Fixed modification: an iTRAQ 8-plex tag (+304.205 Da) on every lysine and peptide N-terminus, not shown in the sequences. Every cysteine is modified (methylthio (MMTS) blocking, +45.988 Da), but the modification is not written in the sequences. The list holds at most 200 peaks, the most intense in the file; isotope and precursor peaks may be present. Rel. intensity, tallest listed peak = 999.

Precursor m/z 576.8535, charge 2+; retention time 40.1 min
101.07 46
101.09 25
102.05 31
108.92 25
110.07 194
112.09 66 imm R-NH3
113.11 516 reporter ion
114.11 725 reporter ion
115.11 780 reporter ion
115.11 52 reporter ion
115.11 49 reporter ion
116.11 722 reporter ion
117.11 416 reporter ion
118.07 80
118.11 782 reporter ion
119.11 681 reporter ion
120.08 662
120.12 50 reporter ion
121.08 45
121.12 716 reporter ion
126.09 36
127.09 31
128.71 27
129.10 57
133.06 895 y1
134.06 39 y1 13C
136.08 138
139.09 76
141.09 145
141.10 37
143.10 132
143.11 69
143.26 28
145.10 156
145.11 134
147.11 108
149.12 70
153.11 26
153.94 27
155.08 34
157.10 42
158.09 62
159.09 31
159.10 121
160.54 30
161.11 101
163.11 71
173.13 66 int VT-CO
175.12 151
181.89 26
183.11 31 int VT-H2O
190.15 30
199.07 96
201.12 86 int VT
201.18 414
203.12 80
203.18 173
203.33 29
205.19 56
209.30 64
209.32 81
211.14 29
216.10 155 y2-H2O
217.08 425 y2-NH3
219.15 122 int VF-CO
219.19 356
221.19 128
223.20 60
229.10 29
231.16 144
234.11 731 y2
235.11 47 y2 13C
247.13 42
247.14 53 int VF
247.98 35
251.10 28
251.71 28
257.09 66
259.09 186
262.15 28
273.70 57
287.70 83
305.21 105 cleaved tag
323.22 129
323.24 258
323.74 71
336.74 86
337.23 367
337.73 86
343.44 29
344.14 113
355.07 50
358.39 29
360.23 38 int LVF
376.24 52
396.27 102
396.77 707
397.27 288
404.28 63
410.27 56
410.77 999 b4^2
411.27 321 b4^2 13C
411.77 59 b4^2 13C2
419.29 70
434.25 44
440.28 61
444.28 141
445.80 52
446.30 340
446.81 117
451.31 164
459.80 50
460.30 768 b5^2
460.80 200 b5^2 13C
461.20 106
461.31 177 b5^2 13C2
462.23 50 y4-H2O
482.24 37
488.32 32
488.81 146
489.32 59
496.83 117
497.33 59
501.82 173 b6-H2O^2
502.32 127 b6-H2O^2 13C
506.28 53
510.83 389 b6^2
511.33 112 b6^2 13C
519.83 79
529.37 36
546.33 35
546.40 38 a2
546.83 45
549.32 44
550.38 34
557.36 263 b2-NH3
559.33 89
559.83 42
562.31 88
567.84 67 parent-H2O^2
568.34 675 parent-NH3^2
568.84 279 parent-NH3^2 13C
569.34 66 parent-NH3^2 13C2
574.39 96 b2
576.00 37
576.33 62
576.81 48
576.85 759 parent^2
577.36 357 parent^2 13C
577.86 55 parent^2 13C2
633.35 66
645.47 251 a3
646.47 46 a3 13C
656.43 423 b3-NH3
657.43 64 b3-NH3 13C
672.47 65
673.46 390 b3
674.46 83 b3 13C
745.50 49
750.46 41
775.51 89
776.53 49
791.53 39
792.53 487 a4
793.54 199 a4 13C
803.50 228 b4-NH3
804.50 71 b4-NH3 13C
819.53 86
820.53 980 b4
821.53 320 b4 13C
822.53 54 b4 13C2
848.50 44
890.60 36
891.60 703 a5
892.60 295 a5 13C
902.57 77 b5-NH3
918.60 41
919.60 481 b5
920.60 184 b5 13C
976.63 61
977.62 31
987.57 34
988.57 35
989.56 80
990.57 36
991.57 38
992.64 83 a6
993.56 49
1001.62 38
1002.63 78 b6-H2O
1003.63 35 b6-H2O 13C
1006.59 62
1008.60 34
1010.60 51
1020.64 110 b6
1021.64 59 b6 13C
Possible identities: {"RLVFVTN": "95%"}
Chemical formula: C46[13C]7H89N14[15N]O13
Monoisotopic mass: 1151.6969 Da
Matched intensity: 64%
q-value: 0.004
Observed mass: 1151.692 Da
Order not shown by the fragments: R1-L2

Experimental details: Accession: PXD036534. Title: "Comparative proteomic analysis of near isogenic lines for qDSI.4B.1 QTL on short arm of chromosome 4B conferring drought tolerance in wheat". The sample analysed here came from Triticum aestivum. Flag leaf protein extracted in SDS buffer, chloroform/methanol precipitated, trypsin digested, reduced/alkylated (TCEP/MMTS), iTRAQ 8-plex labelled and pooled; high-pH C18 fractionation into 12 fractions; nanoLC C18 on Q Exactive HF, data-dependent MS/MS. Sample conditions: strain: near-isogenic line pair qDSI.4B.1-8; material: flag leaf; time: 7 days after anthesis; fraction: 8. The sample was digested using trypsin. MS/MS acquired on Q Exactive HF.